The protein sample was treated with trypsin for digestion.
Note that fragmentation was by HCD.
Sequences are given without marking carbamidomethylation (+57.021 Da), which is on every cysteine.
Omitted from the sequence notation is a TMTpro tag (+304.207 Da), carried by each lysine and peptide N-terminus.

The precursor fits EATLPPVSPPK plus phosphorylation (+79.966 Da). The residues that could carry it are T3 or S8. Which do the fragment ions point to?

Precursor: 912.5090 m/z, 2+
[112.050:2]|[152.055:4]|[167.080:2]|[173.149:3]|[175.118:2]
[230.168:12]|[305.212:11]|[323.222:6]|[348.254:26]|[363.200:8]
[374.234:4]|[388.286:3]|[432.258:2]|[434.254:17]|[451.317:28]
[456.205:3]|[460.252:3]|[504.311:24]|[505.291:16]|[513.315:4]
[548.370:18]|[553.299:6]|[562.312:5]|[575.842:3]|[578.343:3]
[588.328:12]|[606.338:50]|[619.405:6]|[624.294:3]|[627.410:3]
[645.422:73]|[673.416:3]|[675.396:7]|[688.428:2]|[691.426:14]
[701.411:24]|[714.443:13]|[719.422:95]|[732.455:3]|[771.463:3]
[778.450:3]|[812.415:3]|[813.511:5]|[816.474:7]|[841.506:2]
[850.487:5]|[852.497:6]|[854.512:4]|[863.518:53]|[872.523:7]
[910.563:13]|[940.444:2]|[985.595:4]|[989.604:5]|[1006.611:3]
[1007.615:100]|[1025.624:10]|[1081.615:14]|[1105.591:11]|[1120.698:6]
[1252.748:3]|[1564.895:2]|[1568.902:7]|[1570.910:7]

Checked against b3 at 606.338, b4 at 719.422 and y7 at 1105.591: S8 fits, no fit for T3. Modified at S8: EATLPPVS[+79.9663]PPK.

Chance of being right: 0.99
Peak labels: 1007.62 is y7-H3PO4, 719.42 is b4, 645.42 is y3, 863.52 is parent-H3PO4++, 606.34 is b3, 451.32 is y1, 504.31 is y7-H3PO4++, 701.41 is b4-H2O, 548.37 is y2, 434.25 is b1, 505.29 is b2, 1081.62 is b8-H3PO4, 691.43 is a4, 714.44 is y4-H3PO4, 910.56 is y6-H3PO4, 588.33 is b3-H2O, 1105.59 is y7, 305.21 is tag ion, 816.47 is b5, 1120.70 is y8-H3PO4, 553.30 is y7++, 813.51 is y5-H3PO4, 627.41 is y3-H2O, 578.34 is a3, 812.42 is y4